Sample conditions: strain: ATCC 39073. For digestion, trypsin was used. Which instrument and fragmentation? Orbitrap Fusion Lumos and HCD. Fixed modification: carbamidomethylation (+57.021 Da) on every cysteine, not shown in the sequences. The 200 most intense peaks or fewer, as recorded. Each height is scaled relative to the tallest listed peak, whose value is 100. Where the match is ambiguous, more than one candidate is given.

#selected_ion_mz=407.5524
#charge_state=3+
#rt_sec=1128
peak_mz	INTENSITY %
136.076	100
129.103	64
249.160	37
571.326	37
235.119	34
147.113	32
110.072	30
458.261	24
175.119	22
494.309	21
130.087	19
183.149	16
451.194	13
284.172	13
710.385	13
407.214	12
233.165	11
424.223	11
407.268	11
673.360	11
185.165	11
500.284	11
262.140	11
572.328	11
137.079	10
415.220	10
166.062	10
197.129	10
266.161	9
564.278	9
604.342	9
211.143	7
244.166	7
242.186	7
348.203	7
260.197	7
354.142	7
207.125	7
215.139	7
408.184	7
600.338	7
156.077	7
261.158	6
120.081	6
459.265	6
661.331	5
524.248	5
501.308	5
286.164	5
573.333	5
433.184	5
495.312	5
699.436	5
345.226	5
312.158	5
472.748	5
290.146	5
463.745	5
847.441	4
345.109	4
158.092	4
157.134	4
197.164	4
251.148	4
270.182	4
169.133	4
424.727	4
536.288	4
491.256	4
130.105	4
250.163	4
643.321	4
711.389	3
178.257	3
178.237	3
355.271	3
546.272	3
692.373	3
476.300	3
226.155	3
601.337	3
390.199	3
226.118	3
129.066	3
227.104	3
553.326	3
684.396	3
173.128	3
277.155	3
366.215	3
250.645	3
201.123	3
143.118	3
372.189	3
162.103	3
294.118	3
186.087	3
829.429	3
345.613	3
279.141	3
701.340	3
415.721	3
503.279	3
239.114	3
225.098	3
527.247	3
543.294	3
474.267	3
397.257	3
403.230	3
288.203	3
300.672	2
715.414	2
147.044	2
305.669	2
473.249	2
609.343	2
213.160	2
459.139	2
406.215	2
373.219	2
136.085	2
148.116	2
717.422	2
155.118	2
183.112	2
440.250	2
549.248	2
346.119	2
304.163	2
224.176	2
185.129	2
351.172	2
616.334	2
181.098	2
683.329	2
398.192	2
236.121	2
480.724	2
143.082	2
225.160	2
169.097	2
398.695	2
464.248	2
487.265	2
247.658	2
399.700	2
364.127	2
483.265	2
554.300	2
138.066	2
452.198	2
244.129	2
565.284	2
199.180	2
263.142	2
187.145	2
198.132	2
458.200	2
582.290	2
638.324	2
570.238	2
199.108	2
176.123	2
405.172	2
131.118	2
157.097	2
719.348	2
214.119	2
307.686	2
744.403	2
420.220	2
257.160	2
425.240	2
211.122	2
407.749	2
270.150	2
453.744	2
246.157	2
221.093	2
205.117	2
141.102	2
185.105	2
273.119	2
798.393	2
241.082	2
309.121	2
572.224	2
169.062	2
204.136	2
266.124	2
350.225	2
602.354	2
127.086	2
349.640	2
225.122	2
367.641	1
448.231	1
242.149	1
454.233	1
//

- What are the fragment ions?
  136.076 = Y immonium; 129.103 = y1-H2O; 249.160 = a2; 147.113 = y1; 110.072 = H immonium; 494.309 = y4; 130.087 = y1-NH3; 451.194 = internal-PHTD; 284.172 = y2; 710.385 = y6; 424.223 = y7++; 137.079 = Y immonium 13C; 415.220 = y7-H2O++; 266.161 = y2-H2O; 348.203 = internal-LPH; 354.142 = internal-HTD; 661.331 = internal-PHTDPL; 495.312 = y4 13C; 472.748 = y8++; 463.745 = y8-H2O++; 847.441 = y7; 424.727 = y7++ 13C; 130.105 = y1-H2O 13C; 250.163 = a2 13C; 711.389 = y6 13C; 692.373 = y6-H2O; 476.300 = y4-H2O; 277.155 = b2; 829.429 = y7-H2O; 415.721 = y7-H2O++ 13C; 397.257 = y3; 473.249 = y8++ 13C; 609.343 = y5; 148.116 = y1 13C; 464.248 = y8-H2O++ 13C; 247.658 = y4++; 452.198 = internal-PHTD 13C

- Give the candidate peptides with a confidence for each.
  YLPHTDPLHK
ID confidence: near certain, 99%
Alternative assignments: nothing close

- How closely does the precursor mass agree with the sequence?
  The calculated m/z comes out at 407.5523, for an error of +0.3 ppm.